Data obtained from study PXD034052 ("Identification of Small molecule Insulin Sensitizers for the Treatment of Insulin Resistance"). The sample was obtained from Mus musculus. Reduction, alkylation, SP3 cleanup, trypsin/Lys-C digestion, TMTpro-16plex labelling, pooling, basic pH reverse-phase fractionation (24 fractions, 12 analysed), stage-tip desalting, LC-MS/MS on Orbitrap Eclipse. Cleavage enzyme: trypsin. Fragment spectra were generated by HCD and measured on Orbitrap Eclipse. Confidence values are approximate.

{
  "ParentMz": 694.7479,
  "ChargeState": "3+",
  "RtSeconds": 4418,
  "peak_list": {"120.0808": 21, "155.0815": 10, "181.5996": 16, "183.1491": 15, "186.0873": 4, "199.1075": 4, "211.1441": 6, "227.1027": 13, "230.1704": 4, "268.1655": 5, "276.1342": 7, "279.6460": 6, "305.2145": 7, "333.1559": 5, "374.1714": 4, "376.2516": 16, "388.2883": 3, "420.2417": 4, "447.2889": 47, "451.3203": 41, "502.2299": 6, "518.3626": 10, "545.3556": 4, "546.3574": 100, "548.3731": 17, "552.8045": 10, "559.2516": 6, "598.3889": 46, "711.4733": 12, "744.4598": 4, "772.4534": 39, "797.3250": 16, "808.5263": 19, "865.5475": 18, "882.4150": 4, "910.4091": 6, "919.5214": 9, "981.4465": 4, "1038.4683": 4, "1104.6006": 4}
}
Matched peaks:
* 451.3203 = y1+ +K(tmtpro)
* 598.3889 = y2+ +F
* 711.4733 = y3+ +L
* 808.5263 = y4+ +P
* 865.5475 = y5+ +G
* 376.2516 = b1+ +(tmtpro)-A
* 447.2889 = b2+ +A
* 546.3574 = b3+ +V
* 772.4534 = b5+ +PE
* 919.5214 = b6+ +F
* 1104.6006 = b8+ +QG
* 518.3626 = a3+
* 744.4598 = a5+
* 155.0815 = internal GP
* 183.1491 = internal PL-CO
* 186.0873 = internal QG
* 199.1075 = internal PE-CO
* 211.1441 = internal PL
* 227.1027 = internal PE
* 268.1655 = internal AVP
* 276.1342 = internal FQ
* 333.1559 = internal FQG
* 374.1714 = internal PEF
* 502.2299 = internal PEFQ
* 559.2516 = internal PEFQG
* 120.0808 = imm F
* 305.2145 = whole tag
Proposed peptides:
* (tmtpro)-AAVPEFQGLGPLFK(tmtpro): very strong, 99%
Mods: a TMTpro tag on the N-terminus and a TMTpro tag on K14; Elemental formula: C87[13C]14H158N18[15N]4O24; Backbone bonds with an ion: 11 of 13; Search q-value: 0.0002; Protein match: Coatomer subunit gamma-1 (Copg1, Q9QZE5); Protein positions: 618-631; Taxon: Mus musculus; Termini: one end was not made by the enzyme; Order taken from the database: P4-E5, Q7-G8